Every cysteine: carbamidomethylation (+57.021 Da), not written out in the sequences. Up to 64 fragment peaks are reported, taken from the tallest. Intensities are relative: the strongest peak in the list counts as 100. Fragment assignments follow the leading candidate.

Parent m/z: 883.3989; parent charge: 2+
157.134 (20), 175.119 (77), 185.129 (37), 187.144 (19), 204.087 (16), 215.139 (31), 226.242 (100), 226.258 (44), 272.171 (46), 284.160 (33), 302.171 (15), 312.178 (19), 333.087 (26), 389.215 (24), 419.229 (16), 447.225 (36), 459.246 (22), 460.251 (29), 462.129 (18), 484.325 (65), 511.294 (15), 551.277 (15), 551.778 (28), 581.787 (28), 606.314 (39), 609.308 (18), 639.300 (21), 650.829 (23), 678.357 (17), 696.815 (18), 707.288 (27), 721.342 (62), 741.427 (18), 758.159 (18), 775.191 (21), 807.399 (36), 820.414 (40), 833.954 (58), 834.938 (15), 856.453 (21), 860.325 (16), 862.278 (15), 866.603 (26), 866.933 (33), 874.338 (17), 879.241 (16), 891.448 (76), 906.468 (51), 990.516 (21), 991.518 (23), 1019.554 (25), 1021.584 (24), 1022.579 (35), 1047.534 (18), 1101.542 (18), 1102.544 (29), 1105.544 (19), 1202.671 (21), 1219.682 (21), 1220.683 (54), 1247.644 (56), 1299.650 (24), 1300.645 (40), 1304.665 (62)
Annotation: 333.087 (b3) | 389.215 (y4) | 460.251 (y5) | 462.129 (b4) | 678.357 (y7) | 807.399 (y8) | 860.325 (b8) | 906.468 (y9) | 1019.554 (y10) | 1247.644 (y12) | 1304.665 (y13)
Candidate: DGCEGPMIVEAFAGQGK (prob. 99%)
Chemical formula: C74H116N20O26S2
Monoisotopic mass: 1764.7811 Da
Cleavages seen: 9 of 16
Observed mass: 1764.783 Da

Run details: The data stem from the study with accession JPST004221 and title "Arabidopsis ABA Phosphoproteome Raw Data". Sample from Arabidopsis thaliana. Sample conditions: strain: Col-0; genotype: wild type; material: root; treatment: abscisic acid (ABA); dose: 50 µM; time: 0 min; extract: phosphopeptide enrichment (HAMMOC). Proteolytic enzyme: trypsin. Spectra were recorded on Q Exactive using HCD fragmentation.